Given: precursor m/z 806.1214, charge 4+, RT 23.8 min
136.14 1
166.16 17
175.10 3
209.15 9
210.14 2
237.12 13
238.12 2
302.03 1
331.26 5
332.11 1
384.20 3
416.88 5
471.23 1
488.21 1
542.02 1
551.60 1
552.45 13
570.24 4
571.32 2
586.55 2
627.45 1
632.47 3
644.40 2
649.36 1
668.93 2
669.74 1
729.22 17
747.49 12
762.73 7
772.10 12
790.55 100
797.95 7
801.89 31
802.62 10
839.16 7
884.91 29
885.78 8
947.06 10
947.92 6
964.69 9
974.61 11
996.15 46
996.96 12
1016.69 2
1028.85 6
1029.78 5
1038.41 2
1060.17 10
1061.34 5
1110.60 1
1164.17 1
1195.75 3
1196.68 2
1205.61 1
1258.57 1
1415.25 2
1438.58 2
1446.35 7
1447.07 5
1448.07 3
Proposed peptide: HVM[+15.9949]SVHASGDASHTARDEVDAAESTPTDRR
Assignment confidence: confident, 99%
Calculated mass: 3220.4552 Da
Precursor mass error: +0.4 ppm
Explained intensity: 51%
Bond coverage: 11 of 29
Species: Mus musculus
Residues the ladder does not order: S4-V5, A7-D10, A11-V19, A21-E23, S24-D28
Peak identities:
996.15	y28^3
801.89	prec-H2O^4
884.91	y25^3
166.16	y2^2
729.22	y20^3
552.45	y10^2 or b5-H2O
237.12	b2
947.06	y27^3
1060.17	b20^2
209.15	a2
964.69	b28^3
1446.35	b28^2
839.16	y24^3
1028.85	y29^3
416.88	y7^2
331.26	y2
570.24	b5
175.10	y1
384.20	b3
668.93	b19^3
1016.69	b29^3
571.32	b5+i

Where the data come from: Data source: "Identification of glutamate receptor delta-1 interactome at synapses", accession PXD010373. This one is from Mus musculus. Sample conditions: strain: Swiss; material: brain synaptic membrane fraction; time: postnatal day 15; extract: immunoprecipitation, on-bead tryptic digest. The digestion used trypsin. MS instrument: Orbitrap Fusion Lumos | fragmentation: HCD. Fragment masses are of low resolution, good to about 0.5 m/z.